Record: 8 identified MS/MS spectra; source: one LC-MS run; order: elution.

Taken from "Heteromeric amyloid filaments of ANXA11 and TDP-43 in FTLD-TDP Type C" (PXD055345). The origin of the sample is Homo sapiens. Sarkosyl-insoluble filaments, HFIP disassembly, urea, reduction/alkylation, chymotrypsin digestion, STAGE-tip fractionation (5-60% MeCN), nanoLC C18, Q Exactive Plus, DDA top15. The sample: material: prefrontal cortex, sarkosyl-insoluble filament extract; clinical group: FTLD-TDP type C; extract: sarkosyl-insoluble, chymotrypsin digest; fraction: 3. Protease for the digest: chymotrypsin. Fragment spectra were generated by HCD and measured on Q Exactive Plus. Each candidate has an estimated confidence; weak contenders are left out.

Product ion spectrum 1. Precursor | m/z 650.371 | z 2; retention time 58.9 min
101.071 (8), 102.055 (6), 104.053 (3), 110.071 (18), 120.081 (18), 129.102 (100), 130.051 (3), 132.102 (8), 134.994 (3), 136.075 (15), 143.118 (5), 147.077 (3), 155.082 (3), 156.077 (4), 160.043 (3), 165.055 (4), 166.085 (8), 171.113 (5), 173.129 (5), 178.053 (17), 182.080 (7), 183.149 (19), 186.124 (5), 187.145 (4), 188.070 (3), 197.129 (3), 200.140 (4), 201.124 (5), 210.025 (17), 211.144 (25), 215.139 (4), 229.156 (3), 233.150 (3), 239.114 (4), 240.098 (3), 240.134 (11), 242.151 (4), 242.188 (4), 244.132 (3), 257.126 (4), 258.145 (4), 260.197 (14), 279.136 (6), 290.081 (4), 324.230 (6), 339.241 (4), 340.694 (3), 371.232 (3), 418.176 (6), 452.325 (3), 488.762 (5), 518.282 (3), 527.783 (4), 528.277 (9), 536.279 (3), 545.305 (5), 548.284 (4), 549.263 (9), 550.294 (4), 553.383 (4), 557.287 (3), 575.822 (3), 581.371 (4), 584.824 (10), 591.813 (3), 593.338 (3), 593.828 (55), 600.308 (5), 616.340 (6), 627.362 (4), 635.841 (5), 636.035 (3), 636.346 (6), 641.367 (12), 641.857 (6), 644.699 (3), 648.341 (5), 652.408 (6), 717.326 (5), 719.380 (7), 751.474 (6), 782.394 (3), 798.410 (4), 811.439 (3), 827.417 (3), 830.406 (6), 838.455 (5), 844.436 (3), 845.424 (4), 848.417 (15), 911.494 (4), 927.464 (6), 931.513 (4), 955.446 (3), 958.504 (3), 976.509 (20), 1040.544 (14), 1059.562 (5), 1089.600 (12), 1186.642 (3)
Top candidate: LPIKEAVC[+57.0215]EKL (0.99)
Matched intensity: 41% | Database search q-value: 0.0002
Labelled peaks: [(102.055, "Imm-E"), (132.102, "y1"), (183.149, "a2"), (211.144, "b2"), (242.188, "y2-H2O"), (260.197, "y2"), (324.230, "b3"), (339.241, "internal-PIK"), (371.232, "y3-H2O"), (418.176, "internal-C[+57.0215]EK"), (452.325, "b4"), (488.762, "y8++"), (545.305, "y9++"), (549.263, "y4"), (575.822, "b10-H2O++"), (581.371, "b5"), (584.824, "b10++"), (593.828, "y10++"), (641.367, "prec-H2O++"), (641.857, "prec-NH3++"), (648.341, "y5"), (652.408, "b6"), (719.380, "y6"), (751.474, "b7"), (830.406, "y7-H2O"), (848.417, "y7"), (911.494, "b8"), (958.504, "y8-H2O"), (976.509, "y8"), (1040.544, "b9"), (1089.600, "y9"), (1186.642, "y10")]

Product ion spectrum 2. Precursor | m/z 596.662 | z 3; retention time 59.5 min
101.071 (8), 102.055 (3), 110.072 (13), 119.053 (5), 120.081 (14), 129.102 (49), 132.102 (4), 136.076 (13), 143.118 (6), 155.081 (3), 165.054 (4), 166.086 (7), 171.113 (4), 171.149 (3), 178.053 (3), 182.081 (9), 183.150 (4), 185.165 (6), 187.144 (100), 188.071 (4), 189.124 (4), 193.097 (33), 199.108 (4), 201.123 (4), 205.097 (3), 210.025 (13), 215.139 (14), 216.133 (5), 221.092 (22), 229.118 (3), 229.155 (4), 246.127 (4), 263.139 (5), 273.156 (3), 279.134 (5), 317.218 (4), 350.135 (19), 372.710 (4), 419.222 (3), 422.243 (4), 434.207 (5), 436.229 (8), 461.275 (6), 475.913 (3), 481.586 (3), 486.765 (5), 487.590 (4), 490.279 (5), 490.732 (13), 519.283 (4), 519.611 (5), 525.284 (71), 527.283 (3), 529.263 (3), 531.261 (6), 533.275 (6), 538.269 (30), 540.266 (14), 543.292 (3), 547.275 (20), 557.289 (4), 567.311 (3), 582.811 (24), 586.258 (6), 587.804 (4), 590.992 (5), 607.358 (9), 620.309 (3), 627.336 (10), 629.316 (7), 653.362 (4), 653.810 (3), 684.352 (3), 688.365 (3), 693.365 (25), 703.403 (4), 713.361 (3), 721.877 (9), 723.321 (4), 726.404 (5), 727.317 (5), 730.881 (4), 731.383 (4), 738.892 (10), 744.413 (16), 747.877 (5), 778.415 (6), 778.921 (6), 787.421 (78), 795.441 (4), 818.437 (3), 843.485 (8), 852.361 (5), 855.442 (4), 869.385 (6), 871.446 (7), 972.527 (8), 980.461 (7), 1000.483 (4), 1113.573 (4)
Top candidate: TIPTC[+57.0215]RKLDELGSKGL (0.99)
Matched intensity: 35% | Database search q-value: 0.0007
Labelled peaks: [(102.055, "Imm-E"), (132.102, "y1"), (171.113, "y2-H2O"), (187.144, "a2"), (189.124, "y2"), (215.139, "b2"), (273.156, "internal-GSK"), (317.218, "y3"), (461.275, "y5"), (525.284, "y14+++"), (543.292, "b9++"), (590.992, "prec-NH3+++"), (684.352, "b12-NH3++"), (688.365, "y12++"), (703.403, "y7"), (738.892, "y13++"), (778.415, "y14-H2O++"), (778.921, "y14-NH3++"), (787.421, "y14++"), (818.437, "y8")]

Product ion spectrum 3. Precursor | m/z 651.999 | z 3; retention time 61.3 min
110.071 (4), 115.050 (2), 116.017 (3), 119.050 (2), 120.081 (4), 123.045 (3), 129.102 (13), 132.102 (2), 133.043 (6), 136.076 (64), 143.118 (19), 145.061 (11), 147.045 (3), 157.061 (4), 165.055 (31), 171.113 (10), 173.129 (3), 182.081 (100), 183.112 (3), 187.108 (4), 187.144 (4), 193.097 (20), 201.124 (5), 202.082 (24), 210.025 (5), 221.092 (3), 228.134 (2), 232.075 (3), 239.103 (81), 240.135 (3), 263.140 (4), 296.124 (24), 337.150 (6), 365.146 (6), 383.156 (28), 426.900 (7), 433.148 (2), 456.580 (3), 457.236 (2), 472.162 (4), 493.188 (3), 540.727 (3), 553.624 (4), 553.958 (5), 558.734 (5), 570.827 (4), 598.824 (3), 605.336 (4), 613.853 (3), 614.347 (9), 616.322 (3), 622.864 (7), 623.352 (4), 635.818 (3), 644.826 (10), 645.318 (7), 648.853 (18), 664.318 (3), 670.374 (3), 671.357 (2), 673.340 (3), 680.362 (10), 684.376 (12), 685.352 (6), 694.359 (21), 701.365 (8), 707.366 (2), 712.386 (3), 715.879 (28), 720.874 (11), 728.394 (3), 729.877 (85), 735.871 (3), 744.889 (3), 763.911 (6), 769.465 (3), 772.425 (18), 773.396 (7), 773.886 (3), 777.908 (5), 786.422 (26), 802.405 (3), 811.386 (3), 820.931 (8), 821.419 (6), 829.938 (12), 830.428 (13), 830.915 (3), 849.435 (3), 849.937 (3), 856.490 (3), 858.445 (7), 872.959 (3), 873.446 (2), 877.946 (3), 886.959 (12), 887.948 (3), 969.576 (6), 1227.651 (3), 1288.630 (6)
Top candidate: GLGGSKRISIGGGSC[+57.0215]AISGGY (0.99)
Matched intensity: 63% | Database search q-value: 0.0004
Labelled peaks: [(115.050, "internal-GG"), (133.043, "Imm-C(cam)"), (136.076, "Imm-Y"), (143.118, "a2"), (145.061, "internal-GS"), (171.113, "b2"), (173.129, "internal-IS-CO"), (182.081, "y1"), (183.112, "internal-IS-H2O"), (201.124, "internal-IS"), (202.082, "internal-GGS"), (221.092, "y2-H2O"), (228.134, "b3"), (232.075, "internal-C[+57.0215]A"), (239.103, "y2"), (296.124, "y3"), (365.146, "y4-H2O"), (383.156, "y4"), (570.827, "b13++"), (605.336, "b14-H2O++"), (614.347, "b14++"), (685.352, "b15-H2O++"), (694.359, "b15++"), (720.874, "b16-H2O++"), (729.877, "b16++"), (769.465, "b8"), (777.908, "b17-NH3++"), (786.422, "b17++"), (820.931, "b18-H2O++"), (821.419, "b18-NH3++"), (829.938, "b18++"), (849.435, "b19-H2O++"), (849.937, "b19-NH3++"), (858.445, "b19++"), (877.946, "b20-H2O++"), (886.959, "b20++"), (969.576, "b10")]

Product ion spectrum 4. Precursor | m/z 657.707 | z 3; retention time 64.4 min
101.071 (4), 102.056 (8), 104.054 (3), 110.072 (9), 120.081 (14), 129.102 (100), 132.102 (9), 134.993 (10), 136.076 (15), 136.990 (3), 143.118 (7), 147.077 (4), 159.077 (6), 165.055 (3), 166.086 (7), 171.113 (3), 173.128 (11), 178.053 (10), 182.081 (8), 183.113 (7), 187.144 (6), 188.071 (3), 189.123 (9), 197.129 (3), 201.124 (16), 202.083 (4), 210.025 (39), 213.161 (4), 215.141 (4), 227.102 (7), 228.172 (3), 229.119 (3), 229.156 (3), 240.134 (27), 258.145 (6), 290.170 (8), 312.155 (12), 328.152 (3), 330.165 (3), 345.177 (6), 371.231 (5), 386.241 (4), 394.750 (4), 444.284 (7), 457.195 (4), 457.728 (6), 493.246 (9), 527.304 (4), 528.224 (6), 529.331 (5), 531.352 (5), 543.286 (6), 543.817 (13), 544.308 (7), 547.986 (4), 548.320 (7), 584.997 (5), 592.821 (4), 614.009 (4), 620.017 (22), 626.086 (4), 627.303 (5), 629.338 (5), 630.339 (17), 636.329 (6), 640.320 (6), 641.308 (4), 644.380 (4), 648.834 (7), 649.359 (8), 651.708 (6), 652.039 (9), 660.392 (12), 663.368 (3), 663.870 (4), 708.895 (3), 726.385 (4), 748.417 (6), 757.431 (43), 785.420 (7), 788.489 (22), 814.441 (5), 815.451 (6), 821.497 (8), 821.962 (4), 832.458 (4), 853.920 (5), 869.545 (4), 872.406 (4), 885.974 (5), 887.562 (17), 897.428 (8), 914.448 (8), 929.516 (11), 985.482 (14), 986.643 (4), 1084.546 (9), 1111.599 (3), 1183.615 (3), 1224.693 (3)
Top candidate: ISEKPETEAVVKEKLTGL (0.99)
Matched intensity: 41% | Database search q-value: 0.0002
Labelled peaks: [(102.056, "Imm-E"), (132.102, "y1"), (171.113, "y2-H2O"), (173.128, "a2"), (183.113, "b2-H2O"), (189.123, "y2"), (201.124, "b2"), (290.170, "y3"), (312.155, "b3-H2O"), (328.152, "internal-PET"), (330.165, "b3"), (345.177, "internal-SEK"), (371.231, "internal-EKL"), (386.241, "y7-NH3++"), (394.750, "y7++"), (444.284, "y8++"), (457.195, "internal-PETE"), (457.728, "b8++"), (493.246, "b9++"), (529.331, "y10++"), (531.352, "y5"), (547.986, "y15+++"), (548.320, "y15+++ 13C"), (627.303, "internal-PETEAV"), (644.380, "y12++"), (651.708, "prec-H2O+++"), (652.039, "prec-NH3+++"), (660.392, "y6"), (708.895, "y13++"), (748.417, "y14-H2O++"), (757.431, "y14++"), (788.489, "y7"), (832.458, "b15-H2O++"), (869.545, "y8-H2O"), (887.562, "y8"), (897.428, "b8-NH3"), (914.448, "b8"), (929.516, "y17++"), (985.482, "b9"), (986.643, "y9"), (1084.546, "b10"), (1183.615, "b11")]

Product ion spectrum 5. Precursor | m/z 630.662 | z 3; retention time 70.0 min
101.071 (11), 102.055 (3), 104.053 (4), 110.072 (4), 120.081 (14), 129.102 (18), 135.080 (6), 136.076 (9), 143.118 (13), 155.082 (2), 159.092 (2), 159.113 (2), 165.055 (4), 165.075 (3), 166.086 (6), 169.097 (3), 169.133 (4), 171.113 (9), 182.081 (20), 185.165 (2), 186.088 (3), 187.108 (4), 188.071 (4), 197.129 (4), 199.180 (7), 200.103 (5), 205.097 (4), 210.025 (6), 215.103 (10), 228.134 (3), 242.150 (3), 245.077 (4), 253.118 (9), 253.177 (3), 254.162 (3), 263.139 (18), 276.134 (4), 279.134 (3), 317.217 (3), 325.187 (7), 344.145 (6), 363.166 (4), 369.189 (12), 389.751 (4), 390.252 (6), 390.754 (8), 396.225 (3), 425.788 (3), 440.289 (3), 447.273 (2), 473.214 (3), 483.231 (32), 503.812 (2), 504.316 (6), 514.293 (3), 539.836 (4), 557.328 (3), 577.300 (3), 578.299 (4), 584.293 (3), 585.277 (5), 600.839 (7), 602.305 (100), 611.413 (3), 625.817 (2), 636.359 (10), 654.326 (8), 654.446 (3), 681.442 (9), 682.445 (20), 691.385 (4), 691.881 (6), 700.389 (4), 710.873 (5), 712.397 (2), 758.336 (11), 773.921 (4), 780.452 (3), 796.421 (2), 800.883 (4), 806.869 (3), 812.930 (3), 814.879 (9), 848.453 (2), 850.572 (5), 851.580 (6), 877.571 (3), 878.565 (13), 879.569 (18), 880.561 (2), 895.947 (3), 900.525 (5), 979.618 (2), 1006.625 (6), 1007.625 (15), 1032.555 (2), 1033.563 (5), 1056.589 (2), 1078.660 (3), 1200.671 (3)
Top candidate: VDEFQASGGVGERLQKGL (0.90)
Matched intensity: 16% | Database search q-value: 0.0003
Labelled peaks: [(101.071, "Imm-Q"), (102.055, "Imm-E"), (120.081, "Imm-F"), (159.113, "y3++"), (171.113, "y2-H2O"), (187.108, "a2"), (215.103, "b2"), (317.217, "y3"), (344.145, "b3"), (557.328, "y11++"), (600.839, "y12++"), (636.359, "y13++"), (691.385, "y14-H2O++"), (691.881, "y14-H2O++ 13C"), (700.389, "y14++"), (773.921, "y15++"), (895.947, "y17++"), (900.525, "y8"), (1200.671, "y12")]

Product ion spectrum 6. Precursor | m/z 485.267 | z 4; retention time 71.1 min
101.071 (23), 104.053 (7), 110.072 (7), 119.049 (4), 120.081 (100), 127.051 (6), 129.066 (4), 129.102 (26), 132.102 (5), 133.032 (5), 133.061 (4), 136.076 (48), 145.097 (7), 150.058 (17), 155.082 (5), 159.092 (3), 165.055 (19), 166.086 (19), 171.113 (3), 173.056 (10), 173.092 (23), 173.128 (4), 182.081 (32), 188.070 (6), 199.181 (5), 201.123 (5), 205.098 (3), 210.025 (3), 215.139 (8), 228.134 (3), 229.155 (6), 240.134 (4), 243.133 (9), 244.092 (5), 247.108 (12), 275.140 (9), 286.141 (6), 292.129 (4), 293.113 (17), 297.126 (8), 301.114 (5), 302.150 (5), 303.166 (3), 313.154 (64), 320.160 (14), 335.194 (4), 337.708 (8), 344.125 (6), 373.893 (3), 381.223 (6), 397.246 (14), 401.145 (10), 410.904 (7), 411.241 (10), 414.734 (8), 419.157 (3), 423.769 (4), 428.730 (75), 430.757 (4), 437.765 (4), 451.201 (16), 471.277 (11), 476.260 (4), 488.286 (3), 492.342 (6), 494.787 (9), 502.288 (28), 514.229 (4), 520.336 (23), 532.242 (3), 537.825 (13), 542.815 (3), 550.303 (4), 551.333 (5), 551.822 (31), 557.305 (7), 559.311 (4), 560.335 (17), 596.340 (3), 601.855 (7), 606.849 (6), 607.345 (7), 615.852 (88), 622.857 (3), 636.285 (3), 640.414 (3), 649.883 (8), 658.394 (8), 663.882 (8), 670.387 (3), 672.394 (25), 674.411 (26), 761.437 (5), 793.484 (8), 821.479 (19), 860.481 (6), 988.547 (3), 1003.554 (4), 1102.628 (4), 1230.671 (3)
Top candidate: IEKPRHIEVQILGDQY (0.99)
Matched intensity: 33% | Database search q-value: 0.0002
Labelled peaks: [(101.071, "Imm-Q"), (110.072, "Imm-H"), (136.076, "Imm-Y"), (182.081, "y1"), (215.139, "a2"), (243.133, "b2"), (286.141, "internal-LGD"), (292.129, "y2-H2O"), (293.113, "y2-NH3"), (301.114, "internal-GDQ"), (335.194, "b8+++"), (381.223, "b6++"), (410.904, "b10+++"), (411.241, "b10+++ 13C"), (437.765, "b7++"), (502.288, "b8++"), (542.815, "b9-H2O++"), (551.822, "b9++"), (606.849, "b10-H2O++"), (607.345, "b5-NH3"), (615.852, "b10++"), (663.882, "b11-NH3++"), (672.394, "b11++"), (761.437, "b6"), (1003.554, "b8"), (1102.628, "b9")]

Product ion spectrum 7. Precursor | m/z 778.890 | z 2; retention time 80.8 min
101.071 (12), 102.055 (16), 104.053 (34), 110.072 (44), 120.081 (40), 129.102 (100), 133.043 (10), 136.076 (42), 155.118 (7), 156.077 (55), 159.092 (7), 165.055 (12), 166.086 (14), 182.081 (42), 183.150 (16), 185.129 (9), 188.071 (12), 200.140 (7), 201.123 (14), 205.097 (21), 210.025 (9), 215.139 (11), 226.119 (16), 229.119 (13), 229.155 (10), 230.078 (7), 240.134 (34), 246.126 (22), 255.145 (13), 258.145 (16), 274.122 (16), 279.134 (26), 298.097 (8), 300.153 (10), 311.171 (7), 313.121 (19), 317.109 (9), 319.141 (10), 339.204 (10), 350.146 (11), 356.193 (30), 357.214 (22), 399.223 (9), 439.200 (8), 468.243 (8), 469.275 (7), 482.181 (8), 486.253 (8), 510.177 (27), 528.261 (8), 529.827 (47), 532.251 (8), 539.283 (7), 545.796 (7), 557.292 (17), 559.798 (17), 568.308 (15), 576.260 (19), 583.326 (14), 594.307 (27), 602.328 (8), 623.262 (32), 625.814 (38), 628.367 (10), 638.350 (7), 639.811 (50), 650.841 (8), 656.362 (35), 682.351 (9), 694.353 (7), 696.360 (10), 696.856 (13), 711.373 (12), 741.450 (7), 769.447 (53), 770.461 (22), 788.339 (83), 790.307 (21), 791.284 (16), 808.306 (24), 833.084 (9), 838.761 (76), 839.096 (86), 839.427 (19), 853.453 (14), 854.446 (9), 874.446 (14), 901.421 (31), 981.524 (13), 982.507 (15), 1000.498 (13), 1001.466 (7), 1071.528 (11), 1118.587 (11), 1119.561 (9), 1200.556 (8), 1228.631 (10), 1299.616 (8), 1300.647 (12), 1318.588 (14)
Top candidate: KEVEAVIPDHC[+57.0215]IF (0.99)
Matched intensity: 37% | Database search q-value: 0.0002
Labelled peaks: [(102.055, "Imm-E"), (110.072, "Imm-H"), (120.081, "Imm-F"), (133.043, "Imm-C(cam)"), (166.086, "y1"), (240.134, "b2-H2O"), (258.145, "b2"), (300.153, "internal-VEA"), (339.204, "b3-H2O"), (350.146, "internal-PDH"), (357.214, "b3"), (399.223, "internal-VEAV"), (439.200, "y3"), (468.243, "b4-H2O"), (486.253, "b4"), (510.177, "internal-PDHC[+57.0215]"), (539.283, "b5-H2O"), (557.292, "b5"), (559.798, "b10++"), (576.260, "y4"), (623.262, "internal-PDHC[+57.0215]I"), (628.367, "a6"), (638.350, "b6-H2O"), (639.811, "b11++"), (656.362, "b6"), (696.360, "b12++"), (696.856, "b12++ 13C"), (741.450, "a7"), (769.447, "b7"), (788.339, "y6"), (901.421, "y7"), (981.524, "b9"), (1000.498, "y8"), (1071.528, "y9"), (1118.587, "b10")]

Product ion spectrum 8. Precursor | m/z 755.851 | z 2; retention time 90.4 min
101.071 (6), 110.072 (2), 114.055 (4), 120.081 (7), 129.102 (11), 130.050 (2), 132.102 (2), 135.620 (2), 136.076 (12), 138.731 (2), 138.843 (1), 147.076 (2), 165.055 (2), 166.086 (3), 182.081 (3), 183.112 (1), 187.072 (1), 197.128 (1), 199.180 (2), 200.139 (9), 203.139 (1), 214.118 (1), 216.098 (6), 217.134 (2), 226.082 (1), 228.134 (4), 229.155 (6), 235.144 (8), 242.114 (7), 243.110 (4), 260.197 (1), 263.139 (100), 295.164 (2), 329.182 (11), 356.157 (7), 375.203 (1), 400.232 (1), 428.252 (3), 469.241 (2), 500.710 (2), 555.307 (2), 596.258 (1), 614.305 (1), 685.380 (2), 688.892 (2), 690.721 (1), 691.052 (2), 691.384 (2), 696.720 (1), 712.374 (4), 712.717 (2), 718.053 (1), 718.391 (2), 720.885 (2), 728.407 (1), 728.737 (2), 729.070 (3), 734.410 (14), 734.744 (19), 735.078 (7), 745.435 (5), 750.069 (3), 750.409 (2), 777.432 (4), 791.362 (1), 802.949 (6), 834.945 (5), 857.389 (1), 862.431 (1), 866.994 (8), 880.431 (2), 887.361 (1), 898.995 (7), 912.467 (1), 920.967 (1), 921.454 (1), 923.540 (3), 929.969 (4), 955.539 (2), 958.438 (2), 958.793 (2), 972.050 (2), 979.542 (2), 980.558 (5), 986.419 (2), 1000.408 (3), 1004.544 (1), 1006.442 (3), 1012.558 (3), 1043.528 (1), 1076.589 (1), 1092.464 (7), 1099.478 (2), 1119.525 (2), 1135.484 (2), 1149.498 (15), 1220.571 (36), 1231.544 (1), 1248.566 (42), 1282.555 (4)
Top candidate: YVENERWDGVPF (0.99)
Matched intensity: 45% | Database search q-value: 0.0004
Labelled peaks: [(120.081, "Imm-F"), (136.076, "Imm-Y"), (166.086, "y1"), (235.144, "a2"), (263.139, "b2"), (791.362, "b6"), (1092.464, "b8"), (1119.525, "y9"), (1149.498, "b9"), (1220.571, "a10"), (1231.544, "b10-NH3"), (1248.566, "b10")]